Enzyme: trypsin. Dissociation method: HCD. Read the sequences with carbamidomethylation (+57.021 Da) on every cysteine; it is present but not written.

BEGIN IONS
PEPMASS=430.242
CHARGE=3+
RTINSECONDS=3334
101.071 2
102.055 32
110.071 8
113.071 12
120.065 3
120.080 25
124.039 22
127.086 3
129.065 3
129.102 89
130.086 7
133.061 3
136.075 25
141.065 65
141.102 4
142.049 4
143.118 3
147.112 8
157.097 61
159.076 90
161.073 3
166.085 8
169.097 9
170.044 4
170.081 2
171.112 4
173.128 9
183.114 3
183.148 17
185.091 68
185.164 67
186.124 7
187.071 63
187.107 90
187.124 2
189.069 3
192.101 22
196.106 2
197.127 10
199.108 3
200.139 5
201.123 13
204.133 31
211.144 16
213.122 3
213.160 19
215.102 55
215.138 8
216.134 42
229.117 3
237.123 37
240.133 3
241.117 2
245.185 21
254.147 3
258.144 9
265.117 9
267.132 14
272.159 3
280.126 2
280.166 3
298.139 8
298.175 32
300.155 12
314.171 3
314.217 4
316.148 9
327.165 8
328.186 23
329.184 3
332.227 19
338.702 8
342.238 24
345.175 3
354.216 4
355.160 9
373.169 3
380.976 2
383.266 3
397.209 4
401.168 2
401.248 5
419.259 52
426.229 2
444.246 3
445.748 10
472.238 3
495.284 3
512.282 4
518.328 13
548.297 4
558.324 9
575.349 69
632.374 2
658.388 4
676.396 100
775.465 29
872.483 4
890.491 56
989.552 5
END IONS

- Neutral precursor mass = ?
  By the relation M = (m/z − 1.00728) × 3, M is 1287.704 Da.

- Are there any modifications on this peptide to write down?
  None.

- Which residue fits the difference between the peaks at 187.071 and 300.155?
  Gap 113.084: leucine or isoleucine (L/I), residue mass 113.084.

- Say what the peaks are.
  102.055: immonium E
129.102: y1-H2O
130.086: y1-NH3
147.112: y1
159.076: a2
186.124: y2-H2O
187.071: b2
187.107: y2-NH3
204.133: y2
240.133: internal VTG-H2O
258.144: internal VTG
272.159: a3
298.139: internal DVT-H2O
300.155: b3
314.171: internal VDV
314.217: y3-H2O
316.148: internal DVT
328.186: internal IVD
332.227: y3
338.702: y7++
345.175: internal TGVS
373.169: internal DVTG
401.248: y4-H2O
419.259: y4
445.748: y9++
495.284: y10++
518.328: y5
558.324: y6-NH3
575.349: y6
658.388: y7-H2O
676.396: y7
775.465: y8
872.483: y9-H2O
890.491: y9
989.552: y10

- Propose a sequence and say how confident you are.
  GEIVDVTGVSKGK
Posterior probability: 99%

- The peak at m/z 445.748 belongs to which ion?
  The peak at m/z 445.748 is the ion y9++, which here means the last 9 residues (DVTGVSKGK), charge 2+.